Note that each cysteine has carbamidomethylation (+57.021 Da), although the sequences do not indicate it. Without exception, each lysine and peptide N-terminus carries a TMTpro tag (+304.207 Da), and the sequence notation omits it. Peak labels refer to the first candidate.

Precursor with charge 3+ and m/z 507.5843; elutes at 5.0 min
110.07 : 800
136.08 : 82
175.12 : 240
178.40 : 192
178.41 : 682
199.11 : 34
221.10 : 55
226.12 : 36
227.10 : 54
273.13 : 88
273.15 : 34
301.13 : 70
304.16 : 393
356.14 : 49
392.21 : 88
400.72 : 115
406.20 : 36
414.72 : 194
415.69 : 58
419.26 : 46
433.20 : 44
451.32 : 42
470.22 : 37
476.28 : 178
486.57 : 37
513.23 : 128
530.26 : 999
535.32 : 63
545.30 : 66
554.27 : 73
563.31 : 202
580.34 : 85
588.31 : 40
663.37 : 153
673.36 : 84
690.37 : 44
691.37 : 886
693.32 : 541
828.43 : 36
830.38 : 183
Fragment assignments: imm. H = 110.07; imm. Y = 136.08; y1 = 175.12; int(PE-CO) = 199.11; int(PE) = 227.10; int(HY-CO) = 273.13; int(HY) = 301.13; y2 = 304.16; int(PEE) = 356.14; b6-NH3++ = 406.20; b6++ = 414.72; y6++ = 415.69; b2 = 419.26; y3 = 433.20; b3 = 476.28; y4-NH3 = 513.23; y4 = 530.26; a4 = 535.32; b4-H2O = 545.30; b4 = 563.31; a5 = 663.37; b5-H2O = 673.36; b5 = 691.37; y5 = 693.32; b6 = 828.43; y6 = 830.38
Candidate: GGGSQHYPEER, 99%
Mods: only the fixed ones
Molecular formula: C58[13C]7H98N18[15N]2O22
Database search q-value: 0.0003
Protein match: SAFB-like transcription modulator (SLTM, Q9NWH9)
Protein positions: 941-951
Species: Homo sapiens
Order not fixed by the main ion series: G1-G2

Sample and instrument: Biological source: Homo sapiens. The protein sample was treated with trypsin for digestion. Fragmentation was carried out by HCD, with Orbitrap Fusion Lumos as the instrument.